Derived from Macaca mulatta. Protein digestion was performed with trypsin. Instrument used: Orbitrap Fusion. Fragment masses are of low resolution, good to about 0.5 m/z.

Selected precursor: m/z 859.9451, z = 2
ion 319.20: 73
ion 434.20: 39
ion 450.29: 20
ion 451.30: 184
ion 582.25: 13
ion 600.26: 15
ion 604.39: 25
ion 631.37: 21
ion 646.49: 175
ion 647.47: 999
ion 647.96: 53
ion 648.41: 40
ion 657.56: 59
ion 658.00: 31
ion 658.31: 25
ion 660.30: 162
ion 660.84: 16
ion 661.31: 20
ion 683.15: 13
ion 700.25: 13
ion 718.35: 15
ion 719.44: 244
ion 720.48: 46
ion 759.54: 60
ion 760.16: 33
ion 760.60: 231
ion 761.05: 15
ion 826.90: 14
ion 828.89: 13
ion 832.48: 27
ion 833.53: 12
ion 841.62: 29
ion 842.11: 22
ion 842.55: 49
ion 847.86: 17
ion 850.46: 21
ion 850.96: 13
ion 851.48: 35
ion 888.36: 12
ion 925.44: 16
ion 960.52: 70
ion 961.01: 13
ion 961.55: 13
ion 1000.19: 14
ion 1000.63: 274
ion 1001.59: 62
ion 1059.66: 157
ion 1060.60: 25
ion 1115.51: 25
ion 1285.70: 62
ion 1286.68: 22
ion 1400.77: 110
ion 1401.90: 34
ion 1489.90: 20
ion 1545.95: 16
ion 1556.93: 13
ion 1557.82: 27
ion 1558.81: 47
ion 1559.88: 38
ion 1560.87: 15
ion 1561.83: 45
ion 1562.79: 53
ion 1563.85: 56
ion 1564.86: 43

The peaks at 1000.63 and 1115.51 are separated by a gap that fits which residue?
Difference 114.88, in line with aspartate (D) (residue mass 115.03).

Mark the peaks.
y3: 319.20
y6: 660.30
y7: 759.54
y9: 1000.63
y10: 1115.51
b3: 604.39
b4: 719.44
b5: 832.48
b6: 960.52
b7: 1059.66
b10: 1400.77
b4 isotope: 720.48
b5 isotope: 833.53
y9 isotope: 1001.59
b7 isotope: 1060.60
b10 isotope: 1401.90

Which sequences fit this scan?
- [TMTpro]-EGLDLQVPEDSGR (prob. 99%)

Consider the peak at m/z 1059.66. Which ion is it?
m/z 1059.66 is b7: the first 7 residues (EGLDLQV), charge 1+.